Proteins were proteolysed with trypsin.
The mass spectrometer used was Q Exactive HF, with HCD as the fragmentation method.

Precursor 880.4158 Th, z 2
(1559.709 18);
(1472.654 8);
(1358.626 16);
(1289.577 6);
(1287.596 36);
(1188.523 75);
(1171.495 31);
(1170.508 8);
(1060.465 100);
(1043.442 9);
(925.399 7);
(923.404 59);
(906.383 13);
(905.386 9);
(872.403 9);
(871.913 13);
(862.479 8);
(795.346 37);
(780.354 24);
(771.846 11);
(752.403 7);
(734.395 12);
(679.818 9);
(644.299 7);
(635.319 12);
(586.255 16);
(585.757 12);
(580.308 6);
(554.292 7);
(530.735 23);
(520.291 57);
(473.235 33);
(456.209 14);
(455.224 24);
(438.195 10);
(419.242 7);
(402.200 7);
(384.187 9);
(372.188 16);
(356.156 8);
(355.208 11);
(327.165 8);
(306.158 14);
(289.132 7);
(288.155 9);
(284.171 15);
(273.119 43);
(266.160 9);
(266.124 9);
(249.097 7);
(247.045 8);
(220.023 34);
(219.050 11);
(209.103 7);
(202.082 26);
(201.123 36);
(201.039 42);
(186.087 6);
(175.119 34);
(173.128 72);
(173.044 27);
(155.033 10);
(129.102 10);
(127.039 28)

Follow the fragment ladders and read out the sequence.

The precursor sits at m/z 880.4158 with charge 2+, so the neutral mass is 1758.817 Da.

The y-ion series, read from the C-terminus, with a start of 19.018 (water plus a proton):
y1 175.119: +156.101 = R
y2 306.158: +131.039 = M
y3 419.242: +113.084 = L/I
y4 520.291: +101.049 = T
y5 635.319: +115.028 = D
y6 795.346: +160.027 = C(+57.02)
y7 923.404: +128.058 = Q
y8 1060.465: +137.061 = H
y9 1188.523: +128.058 = Q
y10 1287.596: +99.073 = V
y11 1358.626: +71.030 = A
y13 1559.709: +201.083 = a mass that would fit N + S
Last y -> MH+ (whole peptide): 200.12 = a mass that would fit L/I + S, or T + V

b series from the N-terminal end, starting value H+ (1.007):
b2 201.123: +200.116 = a mass that would fit L/I + S, or T + V
b3 288.155: +87.032 = S
b4 402.200: +114.045 = N
b5 473.235: +71.035 = A

So far the sequence reads [200.116]SNAVQHQC[Carbamidomethyl]DTLMR, with masses in place of the unread parts. L is written for L/I.

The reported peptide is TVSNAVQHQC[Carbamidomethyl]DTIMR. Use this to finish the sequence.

Gap 200.116 -> TV (200.116)
Peptide mass: 1758.814 Da (calculated).

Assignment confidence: high
Assigned peaks:
175.119: y1
306.158: y2
419.242: y3
520.291: y4
635.319: y5
795.346: y6
923.404: y7
1060.465: y8
530.735: y8++
1188.523: y9
1287.596: y10
644.299: y10++
1358.626: y11
679.818: y11++
1559.709: y13
780.354: y13++
201.123: b2
288.155: b3
402.200: b4
473.235: b5
289.132: y2-NH3
906.383: y7-NH3
1043.442: y8-NH3
1170.508: y9-H2O
1171.495: y9-NH3
585.757: y9-H2O++
586.255: y9-NH3++
771.846: y13-NH3++
384.187: b4-H2O
455.224: b5-H2O
456.209: b5-NH3
554.292: b6-H2O
173.128: a2
186.087: int. NA
202.082: int. SN
266.124: int. QH
273.119: int. SNA
372.188: int. VSNA